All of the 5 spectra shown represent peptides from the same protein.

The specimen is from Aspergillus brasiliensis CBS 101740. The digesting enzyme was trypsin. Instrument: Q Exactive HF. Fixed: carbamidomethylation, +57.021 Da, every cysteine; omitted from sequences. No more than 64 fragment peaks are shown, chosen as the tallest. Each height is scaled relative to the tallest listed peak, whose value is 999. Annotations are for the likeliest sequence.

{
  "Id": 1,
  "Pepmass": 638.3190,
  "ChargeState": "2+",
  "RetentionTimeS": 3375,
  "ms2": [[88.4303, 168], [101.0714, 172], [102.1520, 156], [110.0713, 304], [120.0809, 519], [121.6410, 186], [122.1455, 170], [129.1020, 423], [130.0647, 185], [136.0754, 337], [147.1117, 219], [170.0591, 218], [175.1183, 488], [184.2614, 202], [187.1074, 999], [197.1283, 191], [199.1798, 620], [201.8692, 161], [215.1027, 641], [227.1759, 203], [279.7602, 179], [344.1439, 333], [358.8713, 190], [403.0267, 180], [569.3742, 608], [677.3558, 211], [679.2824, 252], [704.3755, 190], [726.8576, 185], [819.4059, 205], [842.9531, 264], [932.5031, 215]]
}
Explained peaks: 187.1074: a2 | 215.1027: b2 | 129.1020: y1-H2O | 344.1439: b3 | 147.1117: y1 | 932.5031: y8 | 819.4059: y7 | 704.3755: y6
Putative peptide: DVEIDVETIDK, 0.99

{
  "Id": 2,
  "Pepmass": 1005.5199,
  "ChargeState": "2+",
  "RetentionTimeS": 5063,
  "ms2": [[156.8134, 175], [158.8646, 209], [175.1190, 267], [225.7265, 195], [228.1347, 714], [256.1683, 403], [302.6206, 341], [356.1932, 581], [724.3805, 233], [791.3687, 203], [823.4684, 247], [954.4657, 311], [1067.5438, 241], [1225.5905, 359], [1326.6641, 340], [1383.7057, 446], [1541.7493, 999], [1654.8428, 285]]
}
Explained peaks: 1541.7493: y15 | 228.1347: b2 | 356.1932: b3 | 1383.7057: y13 | 1326.6641: y12 | 954.4657: y8 | 1654.8428: y16 | 175.1190: y1 | 1067.5438: y9 | 724.3805: y6
Putative peptide: VQQIGTGTSALTELMSAFR, 0.99

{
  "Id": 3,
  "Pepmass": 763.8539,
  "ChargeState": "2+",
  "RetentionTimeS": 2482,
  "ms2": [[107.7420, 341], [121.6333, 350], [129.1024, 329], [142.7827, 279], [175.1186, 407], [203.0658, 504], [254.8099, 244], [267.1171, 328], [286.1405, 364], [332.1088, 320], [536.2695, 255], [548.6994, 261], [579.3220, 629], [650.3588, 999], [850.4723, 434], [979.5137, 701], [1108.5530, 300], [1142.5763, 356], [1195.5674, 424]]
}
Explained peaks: 650.3588: y5 | 979.5137: y8 | 579.3220: y4 | 203.0658: b2 | 850.4723: y7 | 175.1186: y1 | 332.1088: b3 | 1108.5530: y9
Putative peptide: SDESEETVAYLQR, 0.99

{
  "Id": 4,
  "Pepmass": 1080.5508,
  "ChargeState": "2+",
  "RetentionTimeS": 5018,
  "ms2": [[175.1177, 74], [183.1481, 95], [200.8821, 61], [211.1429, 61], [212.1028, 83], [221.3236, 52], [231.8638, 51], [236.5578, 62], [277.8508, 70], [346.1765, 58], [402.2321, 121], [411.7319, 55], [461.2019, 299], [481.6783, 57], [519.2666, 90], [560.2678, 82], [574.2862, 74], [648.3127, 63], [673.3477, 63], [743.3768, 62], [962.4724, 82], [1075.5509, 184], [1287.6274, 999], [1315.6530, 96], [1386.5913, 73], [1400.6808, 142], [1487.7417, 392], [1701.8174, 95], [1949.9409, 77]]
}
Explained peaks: 1287.6274: y11 | 1487.7417: y13 | 461.2019: int(PTFD) | 1075.5509: y9 | 1701.8174: y15 | 183.1481: a2 | 519.2666: y4 | 962.4724: y8 | 560.2678: int(PTFDV) | 1949.9409: y17 | 574.2862: b5 | 175.1177: y1 | 673.3477: b6 | 648.3127: y5 | 211.1429: b2 | 346.1765: int(PTF)
Putative peptide: LPTFDVSLPDISVQEGWTR, 0.99

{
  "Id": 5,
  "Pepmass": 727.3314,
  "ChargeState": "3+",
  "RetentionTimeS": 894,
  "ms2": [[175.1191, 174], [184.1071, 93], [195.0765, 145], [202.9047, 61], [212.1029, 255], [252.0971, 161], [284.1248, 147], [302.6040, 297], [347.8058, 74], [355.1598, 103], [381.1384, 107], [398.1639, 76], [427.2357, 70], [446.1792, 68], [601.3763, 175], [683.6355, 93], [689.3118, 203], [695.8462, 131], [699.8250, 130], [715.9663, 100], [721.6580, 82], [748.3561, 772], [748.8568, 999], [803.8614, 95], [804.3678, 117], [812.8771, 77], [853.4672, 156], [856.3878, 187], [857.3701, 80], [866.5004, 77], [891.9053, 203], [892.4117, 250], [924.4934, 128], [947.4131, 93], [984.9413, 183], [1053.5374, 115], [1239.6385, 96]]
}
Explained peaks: 748.8568: y13^2+ M+1 | 748.3561: y13^2+ | 212.1029: b2 | 892.4117: y16^2+ M+1 | 689.3118: y19^3+ | 891.9053: y16^2+ | 856.3878: y15^2+ | 984.9413: y18^2+ | 601.3763: y5 | 175.1191: y1 | 252.0971: b3-NH3 | 853.4672: y7 | 284.1248: int(PGE) | 195.0765: b2-NH3 | 699.8250: y12^2+ | 924.4934: y8 | 804.3678: y14-NH3^2+ | 1053.5374: y9 | 381.1384: b4-NH3 | 355.1598: int(PGEA) | 803.8614: y14-H2O^2+ | 184.1071: a2 | 947.4131: y17-H2O^2+ | 721.6580: prec-NH3^3+ | 812.8771: y14^2+ | 398.1639: b4 | 427.2357: y7^2+
Putative peptide: NPGEASEPCGQEAHDLANKR, 0.99

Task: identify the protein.
Probable endonuclease LCL3 (ASPBRDRAFT_124683, A0A1L9ULF2).

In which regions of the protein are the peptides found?
LPTFDVSLPDISVQEGWTR (86-104), SDESEETVAYLQR (113-125), NPGEASEPCGQEAHDLANKR (526-545), DVEIDVETIDK (550-560), VQQIGTGTSALTELMSAFR (667-685).

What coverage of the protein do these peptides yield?
They account for 82 of the protein's 883 residues (9%).